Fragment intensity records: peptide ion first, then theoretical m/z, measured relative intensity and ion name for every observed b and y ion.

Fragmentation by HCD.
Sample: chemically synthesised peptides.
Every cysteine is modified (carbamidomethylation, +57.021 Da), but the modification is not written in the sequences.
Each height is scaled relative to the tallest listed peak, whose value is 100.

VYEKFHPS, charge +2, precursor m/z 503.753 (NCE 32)
203.10;100.0 "y2"
263.14;21.0 "b2"
308.17;2.0 "y5^2+"
340.16;17.0 "y3"
372.69;3.0 "y6^2+"
392.18;4.0 "b3"
402.71;2.0 "b6^2+"
454.22;41.0 "y7^2+"
487.23;11.0 "y4"
520.28;4.0 "b4"
615.32;23.0 "y5"
667.34;10.0 "b5"
744.37;58.0 "y6"
804.40;26.0 "b6"
907.43;32.0 "y7"

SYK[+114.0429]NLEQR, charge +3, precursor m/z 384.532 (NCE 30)
175.12;38.0 "y1"
251.10;10.0 "b2"
273.16;5.0 "y4^2+"
303.18;100.0 "y2"
432.22;92.0 "y3"
493.24;18.0 "b3"
545.30;29.0 "y4"
607.28;4.0 "b4"
659.35;35.0 "y5"

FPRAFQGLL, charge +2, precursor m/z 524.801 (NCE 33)
132.10;31.0 "y1"
245.19;22.0 "y2"
374.20;3.0 "b6^2+"
401.23;3.0 "b3"
402.71;6.0 "b7^2+"
430.27;1.0 "y4"
459.25;2.0 "b8^2+"
472.27;5.0 "b4"
619.34;10.0 "b5"
747.39;23.0 "b6"
804.42;100.0 "b7"
901.53;8.0 "y8"
917.50;28.0 "b8"

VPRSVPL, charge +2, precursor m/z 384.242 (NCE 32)
197.13;4.0 "b2"
220.63;4.0 "b4^2+"
229.15;91.0 "y2"
318.70;2.0 "b6^2+"
334.71;3.0 "y6^2+"
353.23;9.0 "b3"
440.26;70.0 "b4"
539.33;100.0 "b5"
571.36;5.0 "y5"
668.41;60.0 "y6"

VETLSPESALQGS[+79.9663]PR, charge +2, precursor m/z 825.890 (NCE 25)
229.12;13.0 "b2"
272.17;12.0 "y2"
330.17;18.0 "b3"
439.17;2.0 "y3"
443.25;9.0 "b4"
496.19;10.0 "y4"
530.28;21.0 "b5"
561.25;21.0 "y10^2+"
604.77;15.0 "y11^2+"
624.25;7.0 "y5"
711.83;17.0 "y13^2+"
737.33;9.0 "y6"
756.38;3.0 "b7"
808.37;12.0 "y7"
895.40;8.0 "y8"
1027.53;14.0 "b10"
1121.50;100.0 "y10"
1208.53;44.0 "y11"
1321.61;5.0 "y12"
1422.66;5.0 "y13"

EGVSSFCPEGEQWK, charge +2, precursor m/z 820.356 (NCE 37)
147.11;10.0 "y1"
187.07;64.0 "b2"
286.14;12.0 "b3"
333.19;25.0 "y2"
373.17;4.0 "b4"
437.21;5.0 "y7^2+"
461.25;15.0 "y3"
517.22;3.0 "y8^2+"
590.29;5.0 "y4"
647.31;41.0 "y5"
776.36;8.0 "y6"
873.41;100.0 "y7"
1033.44;29.0 "y8"
1180.51;9.0 "y9"
1267.54;7.0 "y10"
1354.57;8.0 "y11"

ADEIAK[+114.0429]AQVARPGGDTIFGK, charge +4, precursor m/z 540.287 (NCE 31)
147.11;12.0 "y1"
187.07;47.0 "b2"
204.13;25.0 "y2"
316.11;37.0 "b3"
351.20;32.0 "y3"
429.20;11.0 "b4"
446.23;3.0 "y9^2+"
464.29;2.0 "y4"
500.24;6.0 "b5"
524.28;5.0 "y10^2+"
553.64;17.0 "y15^3+"
559.80;48.0 "y11^2+"
565.33;9.0 "y5"
577.32;35.0 "y16^3+"
609.34;79.0 "y12^2+"
615.01;10.0 "y17^3+"
634.34;2.0 "b11^2+"
671.34;2.0 "b19^3+"
673.36;53.0 "y13^2+"
680.36;3.0 "y6"
696.37;3.0 "y19^3+"
708.88;100.0 "y14^2+"
737.38;3.0 "y7"
742.37;7.0 "b6"
794.40;2.0 "y8"
813.41;2.0 "b7"
829.95;21.0 "y15^2+"
847.93;2.0 "b16^2+"
865.47;43.0 "y16^2+"
891.46;14.0 "y9"
922.01;3.0 "y17^2+"
1118.60;2.0 "y11"

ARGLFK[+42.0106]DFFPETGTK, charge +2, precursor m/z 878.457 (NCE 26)
147.11;15.0 "y1"
228.15;6.0 "b2"
248.16;15.0 "y2"
305.18;24.0 "y3"
406.23;49.0 "y4"
545.32;3.0 "b5"
611.32;2.0 "b10^2+"
632.33;89.0 "y6"
715.42;11.0 "b6"
726.37;6.0 "b12^2+"
754.88;3.0 "b13^2+"
779.39;17.0 "y7"
805.40;3.0 "b14^2+"
830.45;60.0 "b7"
926.46;39.0 "y8"
977.52;19.0 "b8"
1041.49;8.0 "y9"
1124.59;100.0 "b9"
1211.59;6.0 "y10"
1350.68;44.0 "b11"
1451.73;14.0 "b12"
1508.75;14.0 "b13"
1528.77;5.0 "y13"

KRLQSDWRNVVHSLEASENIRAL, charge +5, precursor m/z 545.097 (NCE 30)
132.10;12.4 "y1"
203.14;6.2 "y2"
236.67;3.1 "y4^2+"
293.69;5.2 "y5^2+"
359.24;53.6 "y3"
364.71;9.3 "b6^2+"
401.72;3.1 "y7^2+"
428.57;2.1 "b10^3+"
437.24;1.0 "y8^2+"
472.32;45.4 "y4"
507.28;23.7 "b12^3+"
513.28;2.1 "y14^3+"
536.29;42.3 "b13^3+"
573.98;21.7 "b14^3+"
586.37;89.7 "y5"
617.00;100.0 "b15^3+"
640.68;80.4 "b16^3+"
642.35;7.2 "b10^2+"
665.36;2.1 "y17^3+"
669.69;28.9 "b17^3+"
670.35;19.6 "y12^2+"
691.89;24.7 "b11^2+"
703.70;2.1 "y18^3+"
712.70;13.4 "b18^3+"
715.41;17.5 "y6"
728.40;43.3 "b6"
750.72;11.3 "b19^3+"
760.42;17.5 "b12^2+"
802.44;8.2 "y7"
803.93;5.2 "b13^2+"
860.47;5.2 "b14^2+"
873.48;4.1 "y8"
924.99;4.1 "b15^2+"
1002.52;3.1 "y9"

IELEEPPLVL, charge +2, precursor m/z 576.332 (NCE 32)
132.10;55.0 "y1"
231.17;62.0 "y2"
243.13;55.0 "b2"
356.22;9.0 "b3"
441.31;11.0 "y4"
485.26;12.0 "b4"
538.36;78.0 "y5"
614.30;54.0 "b5"
711.36;73.0 "b6"
808.41;34.0 "b7"
921.49;100.0 "b8"
1020.56;21.0 "b9"

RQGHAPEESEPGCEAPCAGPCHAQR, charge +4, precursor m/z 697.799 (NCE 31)
175.12;15.0 "y1"
240.13;7.0 "b4^2+"
275.65;7.0 "b5^2+"
303.18;8.0 "y2"
374.21;10.0 "y3"
384.68;10.0 "y6^2+"
388.69;23.0 "b7^2+"
413.19;15.0 "y7^2+"
453.21;28.0 "b8^2+"
479.25;32.0 "b4"
496.73;16.0 "b9^2+"
511.27;9.0 "y4"
524.22;8.0 "y14^3+"
528.73;12.0 "y9^2+"
550.28;67.0 "b5"
556.57;43.0 "y15^3+"
561.25;67.0 "b10^2+"
577.25;73.0 "y10^2+"
578.25;15.0 "b16^3+"
612.77;20.0 "y11^2+"
638.29;9.0 "b12^2+"
746.97;8.0 "y20^3+"
757.31;7.0 "y13^2+"
768.36;19.0 "y6"
782.83;20.0 "b14^2+"
785.82;19.0 "y14^2+"
818.34;21.0 "b15^2+"
825.38;31.0 "y7"
834.35;100.0 "y15^2+"
835.34;52.0 "y23^3+"
896.42;18.0 "y8"
905.42;8.0 "b8"
1006.90;7.0 "y18^2+"
1056.45;14.0 "y9"
1121.50;51.0 "b10"
1153.50;70.0 "y10"

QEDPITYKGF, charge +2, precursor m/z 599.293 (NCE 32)
166.09;47.0 "y1"
223.11;17.0 "y2"
258.11;17.0 "b2"
351.20;90.0 "y3"
373.14;20.0 "b3"
413.23;47.0 "y7^2+"
470.19;2.0 "b4"
514.27;44.0 "y4"
516.75;7.0 "b9^2+"
615.31;100.0 "y5"
684.32;4.0 "b6"
728.40;23.0 "y6"
825.45;72.0 "y7"
847.38;7.0 "b7"
940.48;20.0 "y8"
1069.52;3.0 "y9"